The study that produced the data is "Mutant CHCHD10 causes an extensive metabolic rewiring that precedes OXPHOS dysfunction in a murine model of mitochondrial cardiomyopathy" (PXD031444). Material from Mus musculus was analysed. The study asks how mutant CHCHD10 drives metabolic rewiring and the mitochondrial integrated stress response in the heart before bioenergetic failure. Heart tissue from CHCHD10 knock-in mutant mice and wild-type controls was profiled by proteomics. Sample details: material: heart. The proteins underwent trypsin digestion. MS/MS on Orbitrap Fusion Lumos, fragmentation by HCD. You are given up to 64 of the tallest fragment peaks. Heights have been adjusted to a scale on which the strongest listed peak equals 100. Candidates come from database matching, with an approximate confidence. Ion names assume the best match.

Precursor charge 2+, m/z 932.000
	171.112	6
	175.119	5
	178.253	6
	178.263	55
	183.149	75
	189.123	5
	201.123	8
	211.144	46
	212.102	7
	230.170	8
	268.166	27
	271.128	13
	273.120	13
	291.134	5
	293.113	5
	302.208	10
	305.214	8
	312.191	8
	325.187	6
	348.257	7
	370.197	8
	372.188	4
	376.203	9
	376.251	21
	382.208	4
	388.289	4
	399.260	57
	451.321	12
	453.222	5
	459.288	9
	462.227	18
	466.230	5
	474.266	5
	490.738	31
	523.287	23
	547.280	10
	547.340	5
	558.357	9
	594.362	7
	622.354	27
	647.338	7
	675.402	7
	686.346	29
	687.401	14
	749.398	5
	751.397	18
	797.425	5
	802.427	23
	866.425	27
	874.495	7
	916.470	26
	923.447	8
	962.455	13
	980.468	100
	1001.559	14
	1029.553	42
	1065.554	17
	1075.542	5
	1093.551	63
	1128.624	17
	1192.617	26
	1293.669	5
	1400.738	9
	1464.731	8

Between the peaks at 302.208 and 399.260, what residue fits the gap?
The gap amounts to 97.052; the matching residue is proline (P) at residue mass 97.053.

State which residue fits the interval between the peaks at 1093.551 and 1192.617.
Measured gap 99.066 versus residue mass 99.068: a match to valine (V).

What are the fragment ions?
189.12 y2; 302.21 y3; 399.26 y4; 376.25 b1; 523.29 b2; 622.35 b3; 751.40 b4; 866.43 b5; 923.45 b6; 980.47 b7; 1093.55 b8; 1192.62 b9; 1293.67 b10; 1464.73 b12; 171.11 y2-H2O; 459.29 b2-CH4SO; 558.36 b3-CH4SO; 687.40 b4-CH4SO; 802.43 b5-CH4SO; 916.47 b7-CH4SO; 962.46 b7-H2O; 1029.55 b8-CH4SO; 1075.54 b8-H2O; 1128.62 b9-CH4SO; 1400.74 b12-CH4SO; 348.26 a1; 594.36 a3; 1065.55 a8; 268.17 internal-PLG; 273.12 internal-TGN; 325.19 internal-NPL; 372.19 internal-VTGN; 382.21 internal-GNPL; 305.21 cleaved tag

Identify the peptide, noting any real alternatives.
  (tmtpro)-AM(ox)VEN(deam)GGLVTGNPLGI 99%